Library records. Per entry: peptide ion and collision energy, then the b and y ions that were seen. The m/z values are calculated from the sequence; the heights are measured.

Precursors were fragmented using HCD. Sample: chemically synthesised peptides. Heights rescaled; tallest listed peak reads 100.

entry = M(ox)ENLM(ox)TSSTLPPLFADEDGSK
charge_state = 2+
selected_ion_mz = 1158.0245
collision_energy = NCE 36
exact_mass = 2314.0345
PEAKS
    147.113[4] = y1
    234.145[4] = y2
    277.085[38] = b2
    291.166[17] = y3
    391.128[38] = b3
    406.193[10] = y4
    504.212[26] = b4
    535.236[15] = y5
    650.263[19] = y6
    651.248[10] = b5
    721.300[22] = y7
    752.295[2] = b6
    868.368[22] = y8
    981.452[7] = y9
    1078.505[21] = y10
    1175.558[100] = y11
    1288.642[4] = y12
    1389.690[2] = y13
    1476.722[2] = y14
$$$$

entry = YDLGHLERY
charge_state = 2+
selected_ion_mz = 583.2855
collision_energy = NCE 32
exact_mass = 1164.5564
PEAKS
    182.081[8] = y1
    279.098[53] = b2
    338.182[14] = y2
    359.188[51] = y5++
    387.698[43] = y6++
    392.182[3] = b3
    444.240[69] = y7++
    467.225[26] = y3
    492.749[14] = b8++
    501.754[62] = y8++
    580.309[67] = y4
    586.262[10] = b5
    699.346[5] = b6
    717.368[39] = y5
    774.389[100] = y6
    828.389[3] = b7
    887.473[40] = y7
    1002.500[26] = y8
$$$$

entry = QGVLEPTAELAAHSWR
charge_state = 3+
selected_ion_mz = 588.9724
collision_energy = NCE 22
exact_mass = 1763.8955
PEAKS
    186.087[2] = b2
    285.156[11] = b3
    420.727[1] = y7++
    520.767[1] = y9++
    527.282[4] = b5
    585.289[3] = y4
    619.817[100] = y11++
    656.326[3] = y5
    684.339[27] = y12++
    727.363[3] = y6
    740.881[30] = y13++
    790.415[5] = y14++
    818.926[8] = y15++
$$$$

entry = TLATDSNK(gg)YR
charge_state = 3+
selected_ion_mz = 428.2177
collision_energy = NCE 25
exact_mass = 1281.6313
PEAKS
    175.119[16] = y1
    215.139[56] = b2
    286.176[8] = b3
    290.664[3] = y3++
    338.182[59] = y2
    347.685[3] = y4++
    387.224[1] = b4
    391.201[14] = y5++
    448.715[28] = y6++
    499.239[48] = y7++
    502.251[3] = b5
    534.757[100] = y8++
    580.320[26] = y3
    589.283[1] = b6
    591.299[10] = y9++
    694.363[21] = y4
    781.395[32] = y5
    896.422[50] = y6
    997.470[6] = y7
    1068.507[1] = y8
$$$$

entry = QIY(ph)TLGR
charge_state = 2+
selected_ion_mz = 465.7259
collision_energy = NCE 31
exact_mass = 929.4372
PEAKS
    175.119[19] = y1
    232.140[50] = y2
    242.150[2] = b2
    345.224[30] = y3
    401.697[4] = y6++
    446.272[43] = y4
    689.302[100] = y5
    802.386[9] = y6
$$$$

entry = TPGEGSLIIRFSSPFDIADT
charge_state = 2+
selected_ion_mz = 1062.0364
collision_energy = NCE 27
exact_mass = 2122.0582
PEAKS
    120.066[1] = y1
    199.108[6] = b2
    235.092[4] = y2
    256.129[3] = b3
    306.130[2] = y3
    385.172[12] = b4
    419.214[3] = y4
    442.193[3] = b5
    529.225[3] = b6
    534.241[2] = y5
    642.309[9] = b7
    673.359[2] = b13++
    755.393[10] = b8
    778.362[21] = y7
    795.420[5] = b15++
    852.933[100] = b16++
    865.394[8] = y8
    868.477[7] = b9
    909.475[38] = b17++
    944.994[20] = b18++
    962.986[2] = y18++
    1002.507[46] = b19++
    1011.513[11] = y19++
    1024.579[9] = b10
    1099.494[2] = y10
    1171.647[6] = b11
    1255.595[11] = y11
    1258.679[12] = b12
    1345.711[31] = b13
    1368.679[13] = y12
    1481.763[8] = y13
    1589.832[5] = b15
    1594.848[4] = y14
    1681.880[2] = y15
    1704.859[6] = b16
    1738.901[4] = y16
    1817.943[2] = b17
    1924.965[2] = y18
$$$$

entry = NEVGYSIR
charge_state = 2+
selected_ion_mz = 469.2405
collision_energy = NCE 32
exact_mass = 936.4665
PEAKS
    175.119[11] = y1
    244.093[36] = b2
    288.203[3] = y2
    343.161[9] = b3
    375.235[13] = y3
    538.298[9] = y4
    595.320[100] = y5
    694.388[72] = y6
    823.431[5] = y7
$$$$